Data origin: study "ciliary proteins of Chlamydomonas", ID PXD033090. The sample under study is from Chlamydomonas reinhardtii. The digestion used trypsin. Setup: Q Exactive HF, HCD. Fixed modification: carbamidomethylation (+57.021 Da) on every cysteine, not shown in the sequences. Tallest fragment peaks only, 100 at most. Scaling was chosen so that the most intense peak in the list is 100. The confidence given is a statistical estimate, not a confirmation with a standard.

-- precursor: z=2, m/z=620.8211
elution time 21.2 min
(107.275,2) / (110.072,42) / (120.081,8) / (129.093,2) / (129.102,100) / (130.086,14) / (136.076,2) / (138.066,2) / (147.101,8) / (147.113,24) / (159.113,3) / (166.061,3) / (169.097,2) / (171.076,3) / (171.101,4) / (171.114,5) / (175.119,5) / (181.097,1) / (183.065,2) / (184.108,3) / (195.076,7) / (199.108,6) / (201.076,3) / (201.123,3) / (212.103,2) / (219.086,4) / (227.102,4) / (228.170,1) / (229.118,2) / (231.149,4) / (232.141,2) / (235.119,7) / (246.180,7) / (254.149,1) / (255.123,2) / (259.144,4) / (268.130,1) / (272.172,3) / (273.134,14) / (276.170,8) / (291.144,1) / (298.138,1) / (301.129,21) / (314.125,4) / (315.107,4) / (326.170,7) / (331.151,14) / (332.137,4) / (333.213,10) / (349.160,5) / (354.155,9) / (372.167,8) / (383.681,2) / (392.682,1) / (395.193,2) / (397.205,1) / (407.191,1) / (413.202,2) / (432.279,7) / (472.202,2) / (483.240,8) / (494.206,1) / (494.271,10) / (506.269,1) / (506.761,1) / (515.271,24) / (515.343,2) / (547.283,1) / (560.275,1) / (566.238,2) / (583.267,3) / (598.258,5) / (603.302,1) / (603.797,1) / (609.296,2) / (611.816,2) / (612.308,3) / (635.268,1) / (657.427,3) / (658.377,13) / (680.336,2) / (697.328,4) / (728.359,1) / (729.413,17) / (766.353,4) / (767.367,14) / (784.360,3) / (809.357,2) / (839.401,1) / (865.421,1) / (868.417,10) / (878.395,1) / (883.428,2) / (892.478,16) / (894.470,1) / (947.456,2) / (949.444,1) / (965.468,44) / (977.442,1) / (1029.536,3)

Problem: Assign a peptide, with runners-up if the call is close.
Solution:
1) NPHYAPEVSVK, secure

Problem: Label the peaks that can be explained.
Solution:
- 147.113: y1+
- 246.180: y2+
- 333.213: y3+
- 432.279: y4+
- 658.377: y6+
- 729.413: y7+
- 892.478: y8+
- 1029.536: y9+
- 515.271: y9++
- 212.103: b2+
- 349.160: b3+
- 583.267: b5+
- 809.357: b7+
- 129.102: y1-H2O+
- 130.086: y1-NH3+
- 228.170: y2-H2O+
- 506.269: y9-H2O++
- 506.761: y9-NH3++
- 195.076: b2-NH3+
- 331.151: b3-H2O+
- 332.137: b3-NH3+
- 566.238: b5-NH3+
- 977.442: b9-H2O+
- 184.108: a2+
- 611.816: p-H2O++
- 612.308: p-NH3++
- 298.138: internal APE
- 326.170: internal PEV
- 372.167: internal HYA
- 397.205: internal APEV
- 413.202: internal PEVS
- 110.072: immonium H
- 136.076: immonium Y
Likely also present: FKPTSADYVGR, charge 2, m/z 620.82; its peaks: y1+ 175.119, y2+ 232.141, b2+ 276.170, y4+ 494.271, y5+ 609.296, y6+ 680.336, y7+ 767.367, y8+ 868.417, y9+ 965.468